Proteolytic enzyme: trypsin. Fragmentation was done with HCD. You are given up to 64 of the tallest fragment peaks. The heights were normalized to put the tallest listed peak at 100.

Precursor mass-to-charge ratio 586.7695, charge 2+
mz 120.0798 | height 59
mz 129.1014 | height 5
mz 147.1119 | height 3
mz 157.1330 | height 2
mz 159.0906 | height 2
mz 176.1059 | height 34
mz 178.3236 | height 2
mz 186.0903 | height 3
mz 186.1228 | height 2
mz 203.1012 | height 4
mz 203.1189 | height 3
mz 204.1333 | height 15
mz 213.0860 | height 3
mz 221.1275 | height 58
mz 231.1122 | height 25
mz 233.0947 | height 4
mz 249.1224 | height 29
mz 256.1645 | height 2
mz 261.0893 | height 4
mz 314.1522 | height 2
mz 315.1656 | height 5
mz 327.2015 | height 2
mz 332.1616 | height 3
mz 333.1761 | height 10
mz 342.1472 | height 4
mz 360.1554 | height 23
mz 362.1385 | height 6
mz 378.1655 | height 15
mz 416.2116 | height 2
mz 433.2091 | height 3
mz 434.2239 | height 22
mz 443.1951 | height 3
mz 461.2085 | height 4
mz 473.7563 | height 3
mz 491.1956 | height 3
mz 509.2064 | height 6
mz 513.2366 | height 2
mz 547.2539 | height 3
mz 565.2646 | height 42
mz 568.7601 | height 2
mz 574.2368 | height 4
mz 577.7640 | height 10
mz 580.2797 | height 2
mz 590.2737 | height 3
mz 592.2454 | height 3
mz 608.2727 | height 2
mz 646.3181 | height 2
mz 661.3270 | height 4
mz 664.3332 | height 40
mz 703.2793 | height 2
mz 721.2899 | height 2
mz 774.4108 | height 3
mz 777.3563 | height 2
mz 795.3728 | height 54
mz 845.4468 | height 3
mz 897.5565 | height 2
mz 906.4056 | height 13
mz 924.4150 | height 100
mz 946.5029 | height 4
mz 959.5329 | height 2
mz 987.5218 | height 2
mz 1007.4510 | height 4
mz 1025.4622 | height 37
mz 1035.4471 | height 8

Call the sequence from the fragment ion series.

Precursor neutral mass is 1171.524 Da (m/z 586.7695, charge state 2+).

y series (read from the C-terminus; start 19.018, water plus a proton):
y1 147.1119: +128.0941 = K
y2 204.1333: +57.0214 = G
y3 333.1761: +129.0428 = E
y4 434.2239: +101.0478 = T
y5 565.2646: +131.0407 = M
y6 664.3332: +99.0686 = V
y7 795.3728: +131.0396 = M
y8 924.4150: +129.0422 = E
y9 1025.4622: +101.0472 = T
What remains between the final y ion and the whole peptide (MH+)? 147.07 = F

b fragments, read from the N-terminus, starting with one proton (1.007):
b2 249.1224: +248.1151 = tentatively F + T, order unknown
b3 378.1655: +129.0431 = E
b4 509.2064: +131.0409 = M
b5 608.2727: +99.0663 = V

Matched peptide: FTEMVMTEGK. Calculated mass: 1171.525 Da.

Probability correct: 0.99
Annotated peaks: y8 at 924.4150; imm(F) at 120.0798; a2 at 221.1275; y7 at 795.3728; y5 at 565.2646; y6 at 664.3332; y9 at 1025.4622; b2 at 249.1224; b2-H2O at 231.1122; b3-H2O at 360.1554; y4 at 434.2239; y2 at 204.1333; b3 at 378.1655; y8-H2O at 906.4056; y3 at 333.1761; parent-H2O++ at 577.7640; internal-TEM at 362.1385; b4 at 509.2064; y1-H2O at 129.1014; y3-H2O at 315.1656; internal-EM at 261.0893; internal-TEMV at 461.2085; y9-H2O at 1007.4510; internal-MT at 233.0947; y5-H2O at 547.2539; b4-H2O at 491.1956; y1 at 147.1119; internal-VMT at 332.1616; y9++ at 513.2366; y2-H2O at 186.1228; b5 at 608.2727; y7-H2O at 777.3563; y4-H2O at 416.2116; a5 at 580.2797; y6-H2O at 646.3181; internal-VMT-H2O at 314.1522